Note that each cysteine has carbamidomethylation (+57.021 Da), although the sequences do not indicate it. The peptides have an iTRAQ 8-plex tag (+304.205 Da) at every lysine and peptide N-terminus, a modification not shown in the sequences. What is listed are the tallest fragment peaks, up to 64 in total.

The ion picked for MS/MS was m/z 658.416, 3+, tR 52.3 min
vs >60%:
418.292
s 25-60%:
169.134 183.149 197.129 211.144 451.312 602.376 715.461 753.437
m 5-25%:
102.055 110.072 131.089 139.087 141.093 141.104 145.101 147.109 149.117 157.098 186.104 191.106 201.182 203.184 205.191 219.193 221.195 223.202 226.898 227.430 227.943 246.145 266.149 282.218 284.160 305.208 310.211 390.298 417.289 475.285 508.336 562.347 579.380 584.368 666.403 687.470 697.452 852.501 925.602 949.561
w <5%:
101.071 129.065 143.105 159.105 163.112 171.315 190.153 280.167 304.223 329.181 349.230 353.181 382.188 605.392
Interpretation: LPSIPLVPVSSQK, 0.99
Modifications: only the fixed ones
Formula: C77[13C]14H157N21[15N]2O24
Monoisotopic mass: 1972.2182 Da
Explained intensity: 61%
Bond coverage: 10 of 12
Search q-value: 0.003
Ions assigned: 101.071 is Q immonium, 169.134 is internal-VP-CO, 183.149 is internal-IP-CO, 197.129 is internal-VP, 211.144 is internal-IP, 266.149 is internal-PVS-H2O, 284.160 is internal-PVS, 310.211 is internal-PLV, 390.298 is a1, 418.292 is b1, 451.312 is y1, 475.285 is y6²⁺, 562.347 is y2-NH3, 579.380 is y2, 584.368 is b3-H2O, 602.376 is b3, 666.403 is y3, 687.470 is a4, 697.452 is b4-H2O, 715.461 is b4, 753.437 is y4, 852.501 is y5, 925.602 is b6, 949.561 is y6

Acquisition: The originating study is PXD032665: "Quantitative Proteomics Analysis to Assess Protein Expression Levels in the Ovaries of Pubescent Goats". Biological source: Capra hircus. Experimental condition: strain: Anhui white goat; material: ovary; itraq mix: prepubertal and pubertal ovaries. Peptides were produced with trypsin as the protease. Tandem mass spectra were obtained on Q Exactive HF.